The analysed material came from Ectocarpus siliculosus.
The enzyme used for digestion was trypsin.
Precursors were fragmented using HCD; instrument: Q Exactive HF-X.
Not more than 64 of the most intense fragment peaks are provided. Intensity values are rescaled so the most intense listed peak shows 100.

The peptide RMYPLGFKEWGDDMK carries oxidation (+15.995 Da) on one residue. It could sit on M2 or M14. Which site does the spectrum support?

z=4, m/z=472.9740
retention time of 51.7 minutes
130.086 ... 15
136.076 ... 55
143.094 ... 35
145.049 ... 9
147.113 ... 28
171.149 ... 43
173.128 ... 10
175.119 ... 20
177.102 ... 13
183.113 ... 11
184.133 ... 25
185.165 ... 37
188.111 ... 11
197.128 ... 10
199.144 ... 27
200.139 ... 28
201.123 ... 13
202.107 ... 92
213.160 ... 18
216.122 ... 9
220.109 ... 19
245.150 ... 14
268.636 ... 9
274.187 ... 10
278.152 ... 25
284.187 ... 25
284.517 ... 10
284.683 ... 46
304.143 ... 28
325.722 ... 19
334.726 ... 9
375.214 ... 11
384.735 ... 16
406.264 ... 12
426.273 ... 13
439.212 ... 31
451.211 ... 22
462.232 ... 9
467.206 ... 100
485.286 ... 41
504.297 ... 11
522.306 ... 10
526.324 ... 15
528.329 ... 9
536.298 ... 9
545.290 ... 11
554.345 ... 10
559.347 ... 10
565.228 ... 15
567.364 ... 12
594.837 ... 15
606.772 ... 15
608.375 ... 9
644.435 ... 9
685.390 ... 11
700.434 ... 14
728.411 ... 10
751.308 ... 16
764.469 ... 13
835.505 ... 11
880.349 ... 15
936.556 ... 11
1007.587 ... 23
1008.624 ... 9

Site: M2. Peptide: RM(+15.99)YPLGFKEWGDDMK. Take y2 at 278.152, b2 at 304.143 and b3 at 467.206: this evidence fits M2 and not M14.

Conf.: firm, 99%
Peak assignments:
147.113,y1
278.152,y2
565.228,y5
751.308,y6
880.349,y7
606.772,y10++
304.143,b2
467.206,b3
130.086,y1-NH3
439.212,a3
462.232,GFKE internal
136.076,immonium Y
Looks chimeric with: VVVIATAGVYGIKK, 3+, precursor 473.30. Ions: b2 199.144, y5 608.375, y7 764.469, y8 835.505, y9 936.556, y10 1007.587